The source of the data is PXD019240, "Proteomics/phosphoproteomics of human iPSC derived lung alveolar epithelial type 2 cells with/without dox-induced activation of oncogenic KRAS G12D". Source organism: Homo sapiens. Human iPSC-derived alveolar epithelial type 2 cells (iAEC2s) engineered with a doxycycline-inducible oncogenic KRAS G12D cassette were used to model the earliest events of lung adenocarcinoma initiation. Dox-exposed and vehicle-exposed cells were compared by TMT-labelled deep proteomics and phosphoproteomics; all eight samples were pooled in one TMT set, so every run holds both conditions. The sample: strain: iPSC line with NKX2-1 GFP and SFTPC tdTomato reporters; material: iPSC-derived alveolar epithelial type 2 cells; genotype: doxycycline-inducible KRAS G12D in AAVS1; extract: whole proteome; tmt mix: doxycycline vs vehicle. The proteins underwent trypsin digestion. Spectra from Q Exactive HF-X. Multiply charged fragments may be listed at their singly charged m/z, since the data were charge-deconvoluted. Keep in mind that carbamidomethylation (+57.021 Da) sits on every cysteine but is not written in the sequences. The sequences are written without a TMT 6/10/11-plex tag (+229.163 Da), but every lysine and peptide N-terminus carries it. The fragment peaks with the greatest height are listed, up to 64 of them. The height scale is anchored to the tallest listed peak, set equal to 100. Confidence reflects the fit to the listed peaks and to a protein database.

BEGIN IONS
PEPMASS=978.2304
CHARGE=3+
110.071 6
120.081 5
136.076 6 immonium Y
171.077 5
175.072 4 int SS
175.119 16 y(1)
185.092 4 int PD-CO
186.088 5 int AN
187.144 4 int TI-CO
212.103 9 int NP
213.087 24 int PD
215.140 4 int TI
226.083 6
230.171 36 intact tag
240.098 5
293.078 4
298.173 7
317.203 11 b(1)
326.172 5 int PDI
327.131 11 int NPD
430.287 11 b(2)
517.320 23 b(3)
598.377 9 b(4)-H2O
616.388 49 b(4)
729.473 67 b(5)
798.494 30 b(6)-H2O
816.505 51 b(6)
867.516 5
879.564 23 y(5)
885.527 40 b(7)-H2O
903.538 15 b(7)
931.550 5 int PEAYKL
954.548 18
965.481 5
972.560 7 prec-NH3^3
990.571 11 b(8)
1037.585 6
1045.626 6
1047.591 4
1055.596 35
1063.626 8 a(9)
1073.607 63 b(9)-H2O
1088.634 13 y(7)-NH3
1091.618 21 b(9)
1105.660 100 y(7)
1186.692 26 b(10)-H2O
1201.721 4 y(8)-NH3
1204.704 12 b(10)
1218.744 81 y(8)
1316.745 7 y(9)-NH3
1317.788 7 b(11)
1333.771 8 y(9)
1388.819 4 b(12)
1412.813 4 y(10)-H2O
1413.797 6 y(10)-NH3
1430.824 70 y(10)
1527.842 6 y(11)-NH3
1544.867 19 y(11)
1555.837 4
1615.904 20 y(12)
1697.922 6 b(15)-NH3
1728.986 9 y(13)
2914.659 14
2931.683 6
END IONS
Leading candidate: SLSVLSSSTIIANPDIPEAYKLR (confident, 99%)
Modified residues: only the fixed ones
Elemental formula: C126[13C]8H224N30[15N]2O40
Error: +0.2 ppm
Share of listed intensity explained: 87%
Backbone bonds with an ion: 18 of 22
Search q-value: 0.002
Protein: Replication protein A 70 kDa DNA-binding subunit (RPA1, P27694)
Observed mass: 2931.669 Da
Residues the ladder does not order: P17-E18, A19-L22